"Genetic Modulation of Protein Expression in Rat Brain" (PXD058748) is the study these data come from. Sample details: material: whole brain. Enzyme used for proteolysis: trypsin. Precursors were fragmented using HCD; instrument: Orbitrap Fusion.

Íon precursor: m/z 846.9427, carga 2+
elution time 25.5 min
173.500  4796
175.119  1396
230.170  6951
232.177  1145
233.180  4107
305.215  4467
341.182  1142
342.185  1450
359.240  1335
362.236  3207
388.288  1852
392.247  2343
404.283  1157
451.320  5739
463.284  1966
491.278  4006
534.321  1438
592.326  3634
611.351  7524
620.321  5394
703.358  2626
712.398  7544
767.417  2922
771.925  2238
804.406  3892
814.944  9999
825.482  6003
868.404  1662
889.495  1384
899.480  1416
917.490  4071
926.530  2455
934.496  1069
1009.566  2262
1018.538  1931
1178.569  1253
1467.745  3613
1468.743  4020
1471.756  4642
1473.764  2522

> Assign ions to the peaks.
y1 451.32; y2 611.35; y3 712.40; y4 825.48; y5 926.53; b1 362.24; b2 491.28; b3 620.32; b5 868.40; y6-CH4SO 1009.57; b4-CH4SO 703.36; b5-CH4SO 804.41; b6-CH4SO 917.49; b7-CH4SO 1018.54; b8-CH4SO 1178.57; a2 463.28; a3 592.33; prec-CH4SO++ 814.94; intact tag 305.22

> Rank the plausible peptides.
[TMTpro]-GEEM[Oxidation]TLTC[Carbamidomethyl]K[TMTpro]
Certainty: 0.99

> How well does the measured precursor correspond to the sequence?
The mass error is -0.6 ppm, as the calculated m/z is 846.9432.

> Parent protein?
Neural cell adhesion molecule 2 (Ncam2, Q6RKB3), residues 225 to 233.

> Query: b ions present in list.
b1, b2, b3 and b5.